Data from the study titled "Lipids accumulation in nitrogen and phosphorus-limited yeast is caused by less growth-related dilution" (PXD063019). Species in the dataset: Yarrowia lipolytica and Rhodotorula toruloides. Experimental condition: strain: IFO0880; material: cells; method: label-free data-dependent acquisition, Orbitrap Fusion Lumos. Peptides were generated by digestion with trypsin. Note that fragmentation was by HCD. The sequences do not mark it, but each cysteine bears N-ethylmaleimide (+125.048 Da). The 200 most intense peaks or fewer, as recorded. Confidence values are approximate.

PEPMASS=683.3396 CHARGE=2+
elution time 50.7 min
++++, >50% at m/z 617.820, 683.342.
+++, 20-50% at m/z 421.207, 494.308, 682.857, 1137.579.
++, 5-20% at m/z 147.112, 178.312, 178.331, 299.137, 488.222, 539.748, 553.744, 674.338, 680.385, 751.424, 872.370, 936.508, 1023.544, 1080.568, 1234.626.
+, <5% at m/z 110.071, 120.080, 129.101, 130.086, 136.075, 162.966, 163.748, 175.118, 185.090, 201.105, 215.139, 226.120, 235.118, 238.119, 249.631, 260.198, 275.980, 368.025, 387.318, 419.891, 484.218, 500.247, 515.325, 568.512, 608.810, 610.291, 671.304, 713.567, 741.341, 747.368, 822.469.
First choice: MPGGSNAAWPHIK (0.99)
Monoisotopic mass: 1364.6659 Da; Error: -0.9 ppm; Bonds covered: 11 of 12; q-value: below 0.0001; Neutral mass: 1364.665 Da; Specificity: one end was not made by the enzyme; Residues whose order the peaks leave open: P10-H11
What each peak is: y1 at 147.112, y2 at 260.198, y4 at 494.308, y5 at 680.385, y6 at 751.424, y7 at 822.469, y8 at 936.508, y9 at 1023.544, y10 at 1080.568, y11 at 1137.579, y12 at 1234.626, y12++ at 617.820, b9 at 872.370, b11++ at 553.744, b12++ at 610.291, y1-H2O at 129.101, y1-NH3 at 130.086, y12-H2O++ at 608.810, a2 at 201.105, precursor-H2O++ at 674.338, precursor++ at 683.342, internal PH at 235.118, internal PGGS at 299.137, internal PGGSNA at 484.218, immonium H at 110.071